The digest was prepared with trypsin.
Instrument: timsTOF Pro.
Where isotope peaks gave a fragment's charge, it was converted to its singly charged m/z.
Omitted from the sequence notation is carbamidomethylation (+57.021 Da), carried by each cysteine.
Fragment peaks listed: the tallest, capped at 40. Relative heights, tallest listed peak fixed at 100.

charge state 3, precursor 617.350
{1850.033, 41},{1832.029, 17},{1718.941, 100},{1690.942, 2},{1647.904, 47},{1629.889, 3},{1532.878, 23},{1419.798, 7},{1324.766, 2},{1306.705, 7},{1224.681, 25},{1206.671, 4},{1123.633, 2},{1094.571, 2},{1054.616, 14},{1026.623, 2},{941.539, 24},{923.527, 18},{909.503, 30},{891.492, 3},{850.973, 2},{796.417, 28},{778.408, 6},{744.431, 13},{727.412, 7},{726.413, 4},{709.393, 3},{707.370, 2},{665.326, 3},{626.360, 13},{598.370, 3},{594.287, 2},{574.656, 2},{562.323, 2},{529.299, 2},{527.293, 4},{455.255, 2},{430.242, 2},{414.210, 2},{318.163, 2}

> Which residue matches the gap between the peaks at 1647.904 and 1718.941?
Subtraction gives 71.037, which matches the residue mass of alanine (A) (71.037).

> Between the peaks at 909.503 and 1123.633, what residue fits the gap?
Here the gap is 214.130, a match for lysine (K) with hydroxyisobutyrylation with its residue mass of 214.132.

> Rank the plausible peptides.
RQELVTK[hydroxyisobutyryl]IDHILDAL
Conf.: fairly confident
Other candidates: none

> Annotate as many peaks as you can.
318.163 (y3); 414.210 (b3); 455.255 (y8^2); 527.293 (b4); 562.323 (y9^2); 598.370 (a5); 626.360 (b5); 709.393 (b6-18); 727.412 (b6); 778.408 (y7-18); 796.417 (y7); 850.973 (b14-18^2); 891.492 (y8-18); 909.503 (y8); 923.527 (b7-18); 941.539 (b7); 1026.623 (a8); 1054.616 (b8); 1123.633 (y9); 1206.671 (y10-18); 1224.681 (y10); 1306.705 (b10); 1419.798 (b11); 1532.878 (b12); 1629.889 (b13-18); 1647.904 (b13); 1690.942 (a14); 1718.941 (b14); 1850.033 (precursor)